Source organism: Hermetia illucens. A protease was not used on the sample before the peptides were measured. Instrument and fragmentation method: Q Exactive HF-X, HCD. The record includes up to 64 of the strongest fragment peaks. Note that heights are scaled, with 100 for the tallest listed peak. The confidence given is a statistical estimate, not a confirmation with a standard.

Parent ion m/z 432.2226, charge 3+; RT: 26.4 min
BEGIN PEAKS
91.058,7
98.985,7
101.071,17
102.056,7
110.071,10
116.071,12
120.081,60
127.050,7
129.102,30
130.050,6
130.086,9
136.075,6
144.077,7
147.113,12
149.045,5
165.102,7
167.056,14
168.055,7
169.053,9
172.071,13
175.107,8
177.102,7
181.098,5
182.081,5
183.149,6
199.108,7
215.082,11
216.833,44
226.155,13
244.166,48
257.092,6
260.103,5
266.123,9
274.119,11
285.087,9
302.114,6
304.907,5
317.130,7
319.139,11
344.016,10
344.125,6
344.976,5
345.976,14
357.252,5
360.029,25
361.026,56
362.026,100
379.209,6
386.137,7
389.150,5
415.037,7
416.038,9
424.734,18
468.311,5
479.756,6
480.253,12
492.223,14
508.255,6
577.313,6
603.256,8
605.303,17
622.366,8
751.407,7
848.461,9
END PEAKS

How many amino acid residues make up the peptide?
Peptide length = 12 residues.

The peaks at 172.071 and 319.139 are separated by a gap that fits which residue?
The gap amounts to 147.068; the matching residue is phenylalanine (F) at residue mass 147.068.

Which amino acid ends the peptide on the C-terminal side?
That is lysine (K).

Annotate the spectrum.
* 147.113 = y1+ +K
* 244.166 = y2+ +P
* 357.252 = y3+ +I
* 622.366 = y6+ +GAH
* 751.407 = y7+ +E
* 848.461 = y8+ +P
* 424.734 = y8++
* 172.071 = b2+ +NG
* 319.139 = b3+ +F
* 129.102 = y1-H2O+
* 130.086 = y1-NH3+
* 226.155 = y2-H2O+
* 479.756 = y9-H2O++
* 480.253 = y9-NH3++
* 302.114 = b3-NH3+
* 144.077 = a2+
* 266.123 = GAH internal
* 379.209 = GAHI internal
* 492.223 = PEGAH internal
* 605.303 = PEGAHI internal
* 101.071 = imm. Q
* 102.056 = imm. E
* 110.071 = imm. H
* 120.081 = imm. F

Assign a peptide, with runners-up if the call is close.
NGFQPEGAHIPK (fairly confident); alternatively NGFQPEGAHLPK (doubtful)
The I/L forms fit the peaks equally well.

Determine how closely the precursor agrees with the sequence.
Error -0.5 ppm vs. calculated m/z 432.2228.

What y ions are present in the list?
y1, y2, y3, y6, y7 and y8.

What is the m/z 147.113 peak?
The annotation at m/z 147.113 is y1+, which stands for the last residue (K), charge 1+.

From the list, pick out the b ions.
b2 and b3.